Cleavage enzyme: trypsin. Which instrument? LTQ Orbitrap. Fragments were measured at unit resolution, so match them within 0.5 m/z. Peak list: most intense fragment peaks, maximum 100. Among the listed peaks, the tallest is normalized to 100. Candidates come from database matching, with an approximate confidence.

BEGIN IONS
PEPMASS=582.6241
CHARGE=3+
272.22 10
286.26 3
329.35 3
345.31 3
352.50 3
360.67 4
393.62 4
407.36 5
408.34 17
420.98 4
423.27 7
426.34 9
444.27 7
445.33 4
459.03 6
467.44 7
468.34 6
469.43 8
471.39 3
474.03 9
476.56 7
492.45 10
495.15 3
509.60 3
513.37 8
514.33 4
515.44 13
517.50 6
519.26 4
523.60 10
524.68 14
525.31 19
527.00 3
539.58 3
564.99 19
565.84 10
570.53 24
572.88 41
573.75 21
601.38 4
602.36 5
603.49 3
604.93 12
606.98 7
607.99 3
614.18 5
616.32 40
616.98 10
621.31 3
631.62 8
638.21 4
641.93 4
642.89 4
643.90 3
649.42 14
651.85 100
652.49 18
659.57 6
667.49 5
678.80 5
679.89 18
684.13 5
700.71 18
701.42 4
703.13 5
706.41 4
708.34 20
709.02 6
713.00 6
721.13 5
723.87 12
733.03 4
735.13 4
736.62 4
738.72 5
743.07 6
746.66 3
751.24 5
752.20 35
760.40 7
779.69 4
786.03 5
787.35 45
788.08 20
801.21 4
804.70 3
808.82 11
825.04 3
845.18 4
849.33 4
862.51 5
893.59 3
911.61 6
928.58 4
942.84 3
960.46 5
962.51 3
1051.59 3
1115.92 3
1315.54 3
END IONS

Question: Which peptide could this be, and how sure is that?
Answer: ATASLASGSTLHPLS[+79.9663]PR, probability 99%

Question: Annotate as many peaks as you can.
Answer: y2 = 272.22 | b5-H2O = 426.34 | b5 = 444.27 | b6 = 515.44 | y10 2+ = 572.88 | b7 = 602.36 | y11 2+ = 616.32 | y5 = 649.42 | y12 2+ = 651.85 | y13 2+ = 708.34 | y14 2+ = 752.20 | y15 2+ = 787.35 | b11 = 960.46

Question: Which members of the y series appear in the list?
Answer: y2, y5, y10, y11, y12, y13, y14 and y15.

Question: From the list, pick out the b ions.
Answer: b5, b6, b7 and b11.

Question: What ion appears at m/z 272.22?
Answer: m/z 272.22 is y2: the last 2 residues (PR), charge 1+.

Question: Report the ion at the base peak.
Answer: m/z 651.85 is labelled y12 2+, which refers to the last 12 residues (ASGSTLHPLSPR), charge 2+.